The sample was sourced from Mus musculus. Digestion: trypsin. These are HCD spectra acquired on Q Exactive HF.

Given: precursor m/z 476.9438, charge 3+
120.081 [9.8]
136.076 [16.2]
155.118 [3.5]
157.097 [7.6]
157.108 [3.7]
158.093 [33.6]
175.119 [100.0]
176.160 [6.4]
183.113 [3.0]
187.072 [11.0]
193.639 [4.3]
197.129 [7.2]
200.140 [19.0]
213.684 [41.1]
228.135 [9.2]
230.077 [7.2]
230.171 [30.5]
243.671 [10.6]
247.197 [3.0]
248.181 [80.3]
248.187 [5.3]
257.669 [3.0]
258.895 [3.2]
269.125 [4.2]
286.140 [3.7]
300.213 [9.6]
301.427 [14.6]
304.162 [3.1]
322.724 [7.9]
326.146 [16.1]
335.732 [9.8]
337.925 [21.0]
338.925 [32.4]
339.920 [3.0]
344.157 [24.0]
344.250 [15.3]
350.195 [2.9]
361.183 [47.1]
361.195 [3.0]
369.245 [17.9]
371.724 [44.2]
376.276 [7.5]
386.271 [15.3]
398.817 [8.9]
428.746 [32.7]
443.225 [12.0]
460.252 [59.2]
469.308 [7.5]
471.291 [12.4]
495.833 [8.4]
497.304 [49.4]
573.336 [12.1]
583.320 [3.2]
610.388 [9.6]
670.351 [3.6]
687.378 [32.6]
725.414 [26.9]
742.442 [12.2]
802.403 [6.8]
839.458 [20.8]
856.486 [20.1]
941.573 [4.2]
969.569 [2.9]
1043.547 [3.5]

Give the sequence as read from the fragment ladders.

The precursor appears at m/z 476.9438 with charge 3+; its neutral mass is 1427.810 Da.

y ladder as read from the C-terminus, with water plus a proton (19.018) as the base:
y1 175.119: +156.101 = R
y2 304.162: +129.043 = E
y3 361.183: +57.021 = G
y4 460.252: +99.069 = V
y5 573.336: +113.084 = L/I
y6 687.378: +114.042 = N
y7 802.403: +115.025 = D
y9 1043.547: +241.144 = tentatively L/I + Q, order unknown
Gap from the last y ion to MH+: 385.27 = R with the terminal +229.16

For the b series, read from the N-terminus and start from a proton (1.007):
b1 386.271: +385.264 = R with the terminal +229.16
b(n) 742.442: +356.171 = unidentified residues
b(n) 856.486: +114.044 = N
b(n) 969.569: +113.083 = L/I

That gives (tmt)-R{241.144}DNLVGER; these steps do not settle the rest. Read L as L or I.

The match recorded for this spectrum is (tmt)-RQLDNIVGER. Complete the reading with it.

QL weighs 241.143, for the gap of 241.144.
Whole peptide: calculated 1427.805 Da, measured 1427.810.

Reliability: confident
Peaks accounted for:
175.119: y1
304.162: y2
361.183: y3
460.252: y4
573.336: y5
687.378: y6
802.403: y7
1043.547: y9
386.271: b1
193.639: b1^2
257.669: b2^2
742.442: b4
371.724: b4^2
856.486: b5
428.746: b5^2
969.569: b6
157.108: y1-18
158.093: y1-17
344.157: y3-17
443.225: y4-17
670.351: y6-17
497.304: b2-17
610.388: b3-17
725.414: b4-17
839.458: b5-17
941.573: a6
157.097: internal VG
187.072: internal GE
200.140: internal NI-28
228.135: internal NI
230.077: internal DN
286.140: internal VGE
230.171: cleaved tag